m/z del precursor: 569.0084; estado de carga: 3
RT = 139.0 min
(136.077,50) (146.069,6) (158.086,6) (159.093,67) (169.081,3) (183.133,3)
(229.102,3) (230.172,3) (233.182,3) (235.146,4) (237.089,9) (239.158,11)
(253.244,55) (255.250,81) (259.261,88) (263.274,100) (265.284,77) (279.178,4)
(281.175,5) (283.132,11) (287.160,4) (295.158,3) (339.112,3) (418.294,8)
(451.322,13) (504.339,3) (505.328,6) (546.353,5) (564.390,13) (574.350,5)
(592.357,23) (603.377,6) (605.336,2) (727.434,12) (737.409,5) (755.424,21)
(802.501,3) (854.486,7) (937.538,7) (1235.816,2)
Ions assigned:
136.077	Imm-Y
159.093	Imm-W
418.294	b1+
451.322	y1+
505.328	b2+
564.390	y2+
574.350	b3-H2O+
592.357	b3+
737.409	b4-H2O+
755.424	b4+
854.486	b5+
937.538	b6-H2O+
What it could be:
1. (+304.21)-ISSYVTWIK(+304.21) (very strong)
Modifications: a TMTpro tag on the N-terminus and a TMTpro tag on K9 | Molecular formula: C69[13C]14H131N13[15N]4O20 | Share of listed intensity explained: 30% | Bond coverage: 7 of 8 | Neutral mass: 1704.003 Da | Residues whose order the peaks leave open: T6-W7

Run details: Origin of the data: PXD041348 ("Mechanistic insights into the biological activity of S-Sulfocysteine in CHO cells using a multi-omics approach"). Sample origin: Cricetulus griseus. Sample conditions: run type: fraction series; strain: CHO-K1 GS; material: cells; extract: tryptic peptides, high pH reversed-phase fraction; fraction: fraction 4. Protease: trypsin. Data acquired on timsTOF Pro.